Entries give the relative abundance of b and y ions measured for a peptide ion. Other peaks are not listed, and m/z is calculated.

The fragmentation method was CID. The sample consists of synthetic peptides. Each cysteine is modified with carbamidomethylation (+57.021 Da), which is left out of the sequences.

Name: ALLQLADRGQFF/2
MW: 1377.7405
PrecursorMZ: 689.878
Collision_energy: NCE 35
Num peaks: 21
298.213 20 b3+
313.155 250 y2+
426.271 30 b4+
441.213 20 y3+
498.235 50 y4+
533.804 270 b10++
539.355 70 b5+
541.275 40 y9++
597.817 110 y10++
607.338 999 b11++
610.392 60 b6+
654.336 50 y5+
725.419 30 b7+
769.363 90 y6+
840.400 150 y7+
881.520 130 b8+
938.542 70 b9+
953.484 70 y8+
1066.600 629 b10+
1081.542 30 y9+
1213.669 20 b11+

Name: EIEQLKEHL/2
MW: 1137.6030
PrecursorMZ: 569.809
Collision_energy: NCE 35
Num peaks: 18
243.134 70 b2+
269.161 110 y2+
371.211 50 b6++
372.177 40 b3+
384.224 60 y6++
398.203 100 y3+
448.745 330 y7++
500.235 40 b4+
504.261 999 b8++
505.287 250 y8++
526.298 350 y4+
613.319 80 b5+
639.382 270 y5+
741.414 20 b6+
767.441 120 y6+
870.457 80 b7+
896.484 270 y7+
1007.516 50 b8+

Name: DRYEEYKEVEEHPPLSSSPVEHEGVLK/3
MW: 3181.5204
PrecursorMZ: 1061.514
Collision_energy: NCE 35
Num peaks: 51
416.287 50 y4+
545.329 30 y5+
557.246 10 b8++
564.241 40 b4+
634.828 10 y12++
671.302 10 b10++
682.388 100 y6+
693.284 70 b5+
735.823 10 b11++
739.896 60 y14++
788.422 999 y15++
804.352 679 b12++
811.431 30 y7+
852.879 200 b13++
856.347 70 b6+
856.952 100 y16++
901.405 30 b14++
910.499 30 y8+
921.473 110 y17++
957.947 70 b15++
984.442 60 b7+
985.995 50 y18++
1001.463 80 b16++
1007.552 190 y9+
1035.529 100 y19++
1044.979 160 b17++
1088.495 30 b18++
1094.584 50 y10+
1100.050 30 y20++
1113.485 60 b8+
1164.098 20 y21++
1181.616 70 y11+
1186.556 60 b20++
1212.553 40 b9+
1245.629 70 y22++
1251.077 130 b21++
1268.648 90 y12+
1310.151 40 y23++
1319.606 90 b22++
1341.596 120 b10+
1374.672 20 y24++
1381.732 30 y13+
1384.128 150 b23++
1412.638 30 b24++
1456.203 30 y25++
1462.173 40 b25++
1470.638 130 b11+
1478.785 130 y14+
1518.715 30 b26++
1575.838 320 y15+
1607.697 380 b12+

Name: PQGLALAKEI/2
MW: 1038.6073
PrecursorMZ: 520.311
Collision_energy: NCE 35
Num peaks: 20
226.119 466 b2+
261.145 133 y2+
283.140 166 b3+
389.239 433 y3+
390.242 67 b8++
396.224 300 b4+
407.755 166 y8++
454.764 966 b9++
460.277 466 y4+
467.261 233 b5+
471.785 67 y9++
573.361 333 y5+
580.345 433 b6+
644.398 500 y6+
651.382 466 b7+
757.482 100 y7+
779.477 566 b8+
814.503 999 y8+
908.520 100 b9+
942.562 67 y9+

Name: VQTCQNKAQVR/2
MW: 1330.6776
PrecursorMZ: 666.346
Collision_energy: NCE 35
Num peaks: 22
228.134 20 b2+
274.187 70 y2+
301.193 20 y5++
329.182 10 b3+
402.246 160 y3+
422.243 30 y7++
465.727 30 b8++
473.283 430 y4+
502.259 150 y8++
552.783 999 y9++
579.290 70 b10++
601.378 50 y5+
617.271 130 b5+
715.421 70 y6+
731.314 30 b6+
843.480 110 y7+
859.409 70 b7+
930.446 30 b8+
1003.510 140 y8+
1058.505 60 b9+
1104.558 509 y9+
1157.573 110 b10+

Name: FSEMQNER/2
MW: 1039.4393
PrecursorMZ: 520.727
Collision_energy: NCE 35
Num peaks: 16
175.119 102 y1+
235.108 271 b2+
273.635 34 y4++
304.162 152 y2+
364.150 237 b3+
403.677 203 y6++
418.204 525 y3+
447.193 135 y7++
495.191 254 b4+
546.263 677 y4+
623.249 169 b5+
677.304 863 y5+
737.292 51 b6+
806.346 999 y6+
866.335 85 b7+
893.378 305 y7+

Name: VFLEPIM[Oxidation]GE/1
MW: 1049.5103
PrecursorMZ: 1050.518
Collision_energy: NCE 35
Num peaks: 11
352.117 40 y3+
465.201 10 y4+
489.271 20 b4+
562.254 999 y5+
586.324 30 b5+
691.297 90 y6+
699.408 100 b6+
804.381 140 y7+
846.443 300 b7+
903.464 330 b8+
951.449 30 y8+

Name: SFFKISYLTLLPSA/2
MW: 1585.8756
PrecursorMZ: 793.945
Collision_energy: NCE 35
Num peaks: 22
274.140 360 y3+
387.224 120 y4+
500.308 20 y5+
510.271 30 b4+
600.837 30 b10++
601.356 130 y6+
623.355 40 b5+
657.379 80 b11++
676.895 60 y12++
705.905 50 b12++
710.387 90 b6+
714.440 80 y7+
749.421 60 b13++
750.429 20 y13++
873.451 80 b7+
877.503 60 y8+
964.535 30 y9+
986.535 240 b8+
1077.619 30 y10+
1087.582 100 b9+
1200.666 220 b10+
1313.750 999 b11+

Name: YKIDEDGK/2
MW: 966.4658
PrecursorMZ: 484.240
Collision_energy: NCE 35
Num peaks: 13
204.134 250 y2+
292.166 300 b2+
319.161 60 y3+
402.709 120 y7++
405.250 90 b3+
448.204 120 y4+
520.277 90 b4+
563.231 220 y5+
649.319 40 b5+
676.315 999 y6+
764.346 360 b6+
804.410 30 y7+
821.368 10 b7+

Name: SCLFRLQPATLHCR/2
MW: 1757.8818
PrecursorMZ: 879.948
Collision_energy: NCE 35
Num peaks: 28
335.150 67 y2+
361.154 95 b3+
472.209 108 y3+
491.748 13 y8++
508.222 54 b4+
585.293 135 y4+
587.805 27 b10++
626.341 67 y10++
644.348 27 b11++
664.324 283 b5+
686.340 95 y5+
699.875 108 y11++
712.877 81 b12++
756.417 135 y12++
757.377 67 y6+
777.408 135 b6+
792.892 67 b13++
836.432 189 y13++
854.430 999 y7+
905.466 540 b7+
982.489 324 y8+
1002.519 27 b8+
1073.556 122 b9+
1095.573 486 y9+
1174.604 149 b10+
1287.688 364 b11+
1424.747 162 b12+
1584.777 67 b13+

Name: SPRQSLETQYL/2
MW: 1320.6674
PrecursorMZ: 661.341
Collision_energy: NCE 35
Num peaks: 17
295.165 200 y2+
341.193 30 b3+
423.224 30 y3+
450.233 20 b8++
469.252 20 b4+
514.262 200 b9++
524.271 90 y4+
556.284 50 b5+
569.299 20 y9++
595.794 999 b10++
653.314 90 y5+
669.368 90 b6+
766.398 20 y6+
798.410 260 b7+
899.458 120 b8+
981.489 10 y8+
1027.517 370 b9+

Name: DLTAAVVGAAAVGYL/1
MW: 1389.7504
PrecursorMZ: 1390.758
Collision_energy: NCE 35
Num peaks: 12
670.377 20 b7+
721.388 30 y8+
727.398 10 b8+
798.436 90 b9+
820.456 20 y9+
869.473 210 b10+
940.510 509 b11+
1039.578 799 b12+
1061.599 20 y12+
1096.600 390 b13+
1162.647 20 y13+
1259.663 999 b14+

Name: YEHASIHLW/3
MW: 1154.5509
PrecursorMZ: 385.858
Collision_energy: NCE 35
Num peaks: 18
205.097 406 y1+
215.590 31 b3++
251.108 62 b4++
293.113 62 b2+
294.624 31 b5++
318.181 343 y2+
328.182 31 y5++
363.700 187 y6++
419.696 999 b7++
430.172 187 b3+
432.230 187 y7++
455.240 62 y3+
476.238 687 b8++
496.751 531 y8++
568.324 94 y4+
655.356 94 y5+
726.393 31 y6+
838.384 62 b7+